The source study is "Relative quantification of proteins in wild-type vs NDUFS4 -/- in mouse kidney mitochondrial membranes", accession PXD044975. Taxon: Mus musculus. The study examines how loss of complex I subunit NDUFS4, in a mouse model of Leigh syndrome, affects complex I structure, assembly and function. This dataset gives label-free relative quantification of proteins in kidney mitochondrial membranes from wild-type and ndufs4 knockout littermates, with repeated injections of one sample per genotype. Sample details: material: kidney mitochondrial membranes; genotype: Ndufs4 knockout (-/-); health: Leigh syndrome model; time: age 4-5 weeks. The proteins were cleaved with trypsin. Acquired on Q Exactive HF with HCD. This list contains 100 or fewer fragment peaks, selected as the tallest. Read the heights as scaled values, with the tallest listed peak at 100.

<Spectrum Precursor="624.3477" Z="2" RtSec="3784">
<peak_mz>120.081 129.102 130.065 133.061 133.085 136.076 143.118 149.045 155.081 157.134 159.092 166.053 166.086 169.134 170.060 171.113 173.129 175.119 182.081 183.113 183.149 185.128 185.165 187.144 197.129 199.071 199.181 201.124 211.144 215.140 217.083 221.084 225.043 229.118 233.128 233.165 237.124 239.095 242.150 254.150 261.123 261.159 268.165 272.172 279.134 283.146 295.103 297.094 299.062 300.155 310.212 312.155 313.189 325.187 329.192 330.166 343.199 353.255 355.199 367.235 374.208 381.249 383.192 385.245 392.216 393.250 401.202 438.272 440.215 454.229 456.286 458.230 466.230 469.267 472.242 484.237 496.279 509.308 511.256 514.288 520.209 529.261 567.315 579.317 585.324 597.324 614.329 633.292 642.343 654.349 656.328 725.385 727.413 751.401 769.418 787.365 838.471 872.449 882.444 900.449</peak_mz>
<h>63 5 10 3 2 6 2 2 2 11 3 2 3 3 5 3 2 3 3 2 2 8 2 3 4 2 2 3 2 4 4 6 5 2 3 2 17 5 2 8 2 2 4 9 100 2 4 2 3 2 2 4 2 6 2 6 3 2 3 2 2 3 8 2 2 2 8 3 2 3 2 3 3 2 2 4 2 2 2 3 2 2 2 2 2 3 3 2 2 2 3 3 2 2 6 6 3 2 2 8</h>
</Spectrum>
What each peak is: y1 = 182.081, y2 = 279.134, y3 = 392.216, b2 = 185.128, b4 = 401.202, b5 = 514.288, b6 = 585.324, b7 = 642.343, y2-H2O = 261.123, y3-H2O = 374.208, b3-H2O = 254.150, b4-H2O = 383.192, b5-H2O = 496.279, b6-H2O = 567.315, b9-H2O = 838.471, a2 = 157.134, int. IAG = 242.150, int. LSE-H2O = 312.155, int. LSE = 330.166, int. AGIT = 343.199, int. GITL = 385.245, imm(Y) = 136.076
Matches:
  ALSEIAGITLPY (0.99)
Elemental formula: C58H94N12O18
Theoretical neutral mass: 1246.6809 Da
Mass error: -0.0 ppm
Cleavages seen: 8 of 11
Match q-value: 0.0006
Species: Mus musculus
Measured neutral mass: 1246.681 Da
Peptide ends: one end was not made by the enzyme
Order taken from the database: A1-L2, S3-E4, I8-T9